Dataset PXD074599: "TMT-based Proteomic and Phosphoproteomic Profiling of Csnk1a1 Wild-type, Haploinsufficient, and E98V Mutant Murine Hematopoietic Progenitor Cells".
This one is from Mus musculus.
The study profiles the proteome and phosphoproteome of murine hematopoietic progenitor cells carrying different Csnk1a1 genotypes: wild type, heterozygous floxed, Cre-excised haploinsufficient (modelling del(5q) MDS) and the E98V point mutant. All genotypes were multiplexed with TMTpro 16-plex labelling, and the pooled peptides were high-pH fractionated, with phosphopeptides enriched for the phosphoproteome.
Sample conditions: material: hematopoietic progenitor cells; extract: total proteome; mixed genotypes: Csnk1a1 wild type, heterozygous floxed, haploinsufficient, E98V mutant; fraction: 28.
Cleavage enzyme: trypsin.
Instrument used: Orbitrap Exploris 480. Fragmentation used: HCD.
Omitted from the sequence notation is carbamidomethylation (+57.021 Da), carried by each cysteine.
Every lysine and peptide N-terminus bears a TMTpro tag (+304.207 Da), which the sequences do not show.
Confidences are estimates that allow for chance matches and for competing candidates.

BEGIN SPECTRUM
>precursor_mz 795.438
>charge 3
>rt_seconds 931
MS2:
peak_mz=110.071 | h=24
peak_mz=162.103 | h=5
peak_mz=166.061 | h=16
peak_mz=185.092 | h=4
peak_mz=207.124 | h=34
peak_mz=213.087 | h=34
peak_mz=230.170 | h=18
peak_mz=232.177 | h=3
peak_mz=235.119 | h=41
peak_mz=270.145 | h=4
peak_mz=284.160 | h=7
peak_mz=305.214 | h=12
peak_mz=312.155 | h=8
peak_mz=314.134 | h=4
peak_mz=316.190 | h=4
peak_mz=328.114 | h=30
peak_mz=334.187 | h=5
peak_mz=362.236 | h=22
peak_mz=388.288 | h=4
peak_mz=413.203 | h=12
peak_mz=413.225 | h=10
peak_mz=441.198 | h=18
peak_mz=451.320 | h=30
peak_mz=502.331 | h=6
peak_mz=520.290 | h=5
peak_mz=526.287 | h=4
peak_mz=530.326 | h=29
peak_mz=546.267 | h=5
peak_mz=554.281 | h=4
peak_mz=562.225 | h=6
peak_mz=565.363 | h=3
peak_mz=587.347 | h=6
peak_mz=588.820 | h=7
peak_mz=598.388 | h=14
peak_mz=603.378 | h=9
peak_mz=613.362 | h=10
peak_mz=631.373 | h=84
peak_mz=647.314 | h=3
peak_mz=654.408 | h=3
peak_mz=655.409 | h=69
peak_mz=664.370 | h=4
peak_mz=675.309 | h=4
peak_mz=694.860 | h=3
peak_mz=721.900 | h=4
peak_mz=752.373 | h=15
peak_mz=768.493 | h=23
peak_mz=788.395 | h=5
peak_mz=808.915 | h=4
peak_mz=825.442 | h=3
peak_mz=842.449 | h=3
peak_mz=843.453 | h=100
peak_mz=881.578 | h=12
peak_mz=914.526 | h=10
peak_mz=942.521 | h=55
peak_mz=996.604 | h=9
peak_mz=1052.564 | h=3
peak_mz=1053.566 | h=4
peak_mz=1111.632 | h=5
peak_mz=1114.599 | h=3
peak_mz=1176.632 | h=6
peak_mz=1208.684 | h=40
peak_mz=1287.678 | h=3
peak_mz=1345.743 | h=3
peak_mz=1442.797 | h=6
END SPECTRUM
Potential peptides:
  GPATPDVPHPDDLIGFK (confidence 0.99)
Matched intensity: 88%; Cleavages seen: 14 of 16; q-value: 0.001; Precursor neutral mass: 2383.292 Da
Fragment ions:
843.453: b6
631.373: b4
655.409: y3
942.521: b7
235.119: int. PH
1208.684: y8
213.087: int. PD
207.124: int. PH-CO
451.320: y1
328.114: int. PDD
530.326: b3
110.071: immonium H
768.493: y4
362.236: b1
441.198: int. PDDL
752.373: b12²⁺
598.388: y2
305.214: intact tag
413.203: int. TPDV
881.578: y5
914.526: a7
613.362: b4-H2O
996.604: y6
603.378: a4
312.155: int. PDV
588.820: b9²⁺
1442.797: y10
562.225: int. PHPDD
1176.632: b9
502.331: a3
1111.632: y7
334.187: int. VPH
546.267: int. PDVPH
675.309: int. PHPDDL
808.915: b13²⁺
270.145: int. PAT
185.092: int. PD-CO
554.281: int. PDDLI
664.370: y9-H2O²⁺
314.134: int. TPD
721.900: y10²⁺
1345.743: y9
825.442: b6-H2O
694.860: b11²⁺